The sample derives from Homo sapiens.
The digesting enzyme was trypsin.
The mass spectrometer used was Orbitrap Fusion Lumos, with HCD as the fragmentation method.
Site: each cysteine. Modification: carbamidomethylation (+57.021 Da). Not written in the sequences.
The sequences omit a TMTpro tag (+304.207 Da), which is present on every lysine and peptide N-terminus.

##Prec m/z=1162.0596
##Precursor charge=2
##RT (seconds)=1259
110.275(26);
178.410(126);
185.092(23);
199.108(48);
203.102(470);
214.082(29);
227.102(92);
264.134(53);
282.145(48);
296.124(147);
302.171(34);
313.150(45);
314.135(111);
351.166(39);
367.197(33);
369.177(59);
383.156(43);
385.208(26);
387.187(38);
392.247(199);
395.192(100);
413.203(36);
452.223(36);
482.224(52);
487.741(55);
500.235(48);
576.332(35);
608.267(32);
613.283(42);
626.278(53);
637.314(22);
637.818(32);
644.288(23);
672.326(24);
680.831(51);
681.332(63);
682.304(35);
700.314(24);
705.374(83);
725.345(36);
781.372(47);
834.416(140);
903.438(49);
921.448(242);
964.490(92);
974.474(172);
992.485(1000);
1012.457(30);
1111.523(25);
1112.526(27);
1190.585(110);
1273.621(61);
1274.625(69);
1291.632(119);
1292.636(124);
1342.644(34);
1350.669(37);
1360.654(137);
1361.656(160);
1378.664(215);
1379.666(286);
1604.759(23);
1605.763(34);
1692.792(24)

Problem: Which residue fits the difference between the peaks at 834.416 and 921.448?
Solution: The interval measures 87.032 and matches serine (S), residue mass 87.032.

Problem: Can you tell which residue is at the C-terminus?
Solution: Residue: serine (S).

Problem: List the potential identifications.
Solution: SPSEESAPTTSPESVSGSVPS
Chance of being right: 99%

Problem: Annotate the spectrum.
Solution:
- y2, 203.10
- y3, 302.17
- b1, 392.25
- b3, 576.33
- b4, 705.37
- b5, 834.42
- b6, 921.45
- b7, 992.49
- b9, 1190.59
- b10, 1291.63
- b11, 1378.66
- b13, 1604.76
- y2-H2O, 185.09
- b6-H2O, 903.44
- b7-H2O, 974.47
- b10-H2O, 1273.62
- b11-H2O, 1360.65
- a7, 964.49
- a11, 1350.67
- internal PT, 199.11
- internal PE, 227.10
- internal PSE-H2O, 296.12
- internal PSE, 314.14
- internal PTTS, 387.19
- internal PESV, 413.20
- internal PESVS, 500.24
- internal PTTSPE, 613.28
- b10-H2O isotope, 1274.63
- b10 isotope, 1292.64
- b11-H2O isotope, 1361.66
- b11 isotope, 1379.67
- b13 isotope, 1605.76

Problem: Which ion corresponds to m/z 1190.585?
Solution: m/z 1190.585 is b9: the first 9 residues (SPSEESAPT), charge 1+.